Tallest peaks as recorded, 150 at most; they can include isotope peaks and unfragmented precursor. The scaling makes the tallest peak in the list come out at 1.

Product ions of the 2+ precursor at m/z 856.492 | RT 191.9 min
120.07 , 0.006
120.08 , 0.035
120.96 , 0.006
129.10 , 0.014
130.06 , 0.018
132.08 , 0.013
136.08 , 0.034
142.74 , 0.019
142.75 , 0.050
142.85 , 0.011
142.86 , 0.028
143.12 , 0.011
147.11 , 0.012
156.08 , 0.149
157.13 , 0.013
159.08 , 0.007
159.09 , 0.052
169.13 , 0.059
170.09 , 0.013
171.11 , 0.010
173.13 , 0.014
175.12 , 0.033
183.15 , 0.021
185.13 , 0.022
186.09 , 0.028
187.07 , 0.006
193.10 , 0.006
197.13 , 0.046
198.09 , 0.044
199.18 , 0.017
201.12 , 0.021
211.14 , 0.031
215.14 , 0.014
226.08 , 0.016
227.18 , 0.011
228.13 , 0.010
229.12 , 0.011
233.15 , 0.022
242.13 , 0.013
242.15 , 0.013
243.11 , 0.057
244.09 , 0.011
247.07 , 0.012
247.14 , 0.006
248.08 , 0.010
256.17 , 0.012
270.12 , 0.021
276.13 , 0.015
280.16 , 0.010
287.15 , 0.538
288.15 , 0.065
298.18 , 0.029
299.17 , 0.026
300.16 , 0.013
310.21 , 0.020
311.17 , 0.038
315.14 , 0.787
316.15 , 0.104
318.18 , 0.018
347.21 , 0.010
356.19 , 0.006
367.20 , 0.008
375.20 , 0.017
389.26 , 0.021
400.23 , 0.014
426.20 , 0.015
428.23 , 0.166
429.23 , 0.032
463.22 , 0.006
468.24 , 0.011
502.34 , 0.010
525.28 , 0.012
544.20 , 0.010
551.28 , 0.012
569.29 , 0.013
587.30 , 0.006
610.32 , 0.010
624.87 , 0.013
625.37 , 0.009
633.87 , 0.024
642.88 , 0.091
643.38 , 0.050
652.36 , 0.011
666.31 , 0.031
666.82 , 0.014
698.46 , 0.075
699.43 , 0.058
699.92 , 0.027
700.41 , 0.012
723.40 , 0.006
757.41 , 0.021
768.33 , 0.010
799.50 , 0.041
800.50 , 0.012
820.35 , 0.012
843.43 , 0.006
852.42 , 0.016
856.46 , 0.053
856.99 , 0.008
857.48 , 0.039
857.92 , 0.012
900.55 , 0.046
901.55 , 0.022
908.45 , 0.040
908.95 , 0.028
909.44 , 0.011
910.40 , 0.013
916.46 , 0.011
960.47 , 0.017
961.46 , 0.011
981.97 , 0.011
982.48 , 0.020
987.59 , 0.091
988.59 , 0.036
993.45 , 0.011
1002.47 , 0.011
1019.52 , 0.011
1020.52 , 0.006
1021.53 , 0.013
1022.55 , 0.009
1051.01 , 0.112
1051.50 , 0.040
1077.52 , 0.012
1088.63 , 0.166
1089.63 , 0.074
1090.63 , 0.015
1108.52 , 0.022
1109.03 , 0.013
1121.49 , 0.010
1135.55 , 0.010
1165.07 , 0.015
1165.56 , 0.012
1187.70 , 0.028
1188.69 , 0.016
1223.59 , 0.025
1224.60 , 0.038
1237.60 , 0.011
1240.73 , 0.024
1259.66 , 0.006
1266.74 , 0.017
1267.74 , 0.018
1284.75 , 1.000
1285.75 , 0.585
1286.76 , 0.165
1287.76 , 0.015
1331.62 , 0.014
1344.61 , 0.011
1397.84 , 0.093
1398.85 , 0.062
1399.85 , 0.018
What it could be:
1. [+57.0215]-AWLPVTSTTPVITLR, 0.70
2. anything else, 0.30
Ions assigned: 159.09 [imm W], 169.13 [internal PV-CO], 173.13 [internal VT-CO], 175.12 [y(1)], 183.15 [internal LP-CO], 197.13 [internal PV], 201.12 [internal VT], 211.14 [internal LP], 215.14 [internal IT], 280.16 [internal PVT-H2O], 287.15 [a(2)], 288.15 [a(2) 13C], 298.18 [internal PVT], 300.16 [internal TTP], 310.21 [internal LPV], 315.14 [b(2)], 316.15 [b(2) 13C], 389.26 [y(3)], 400.23 [a(3)], 428.23 [b(3)], 429.23 [b(3) 13C], 502.34 [y(4)], 525.28 [b(4)], 587.30 [internal PVTSTT], 633.87 [y(12)-H2O(2+)], 642.88 [y(12)(2+)], 643.38 [y(12)(2+) 13C], 698.46 [y(6)], 699.43 [y(13)(2+)], 799.50 [y(7)], 800.50 [y(7) 13C], 900.55 [y(8)], 901.55 [y(8) 13C], 987.59 [y(9)], 988.59 [y(9) 13C], 1088.63 [y(10)], 1089.63 [y(10) 13C], 1090.63 [y(10) 13C2], 1187.70 [y(11)], 1266.74 [y(12)-H2O], 1267.74 [y(12)-NH3], 1284.75 [y(12)], 1285.75 [y(12) 13C], 1286.76 [y(12) 13C2], 1287.76 [y(12) 13C3], 1397.84 [y(13)], 1398.85 [y(13) 13C], 1399.85 [y(13) 13C2]

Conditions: Recorded for this sample: organism: Synechococcus; treatment: cyanophage infection. Proteins were digested with trypsin. Instrument used: Q Exactive. Fragmentation used: HCD.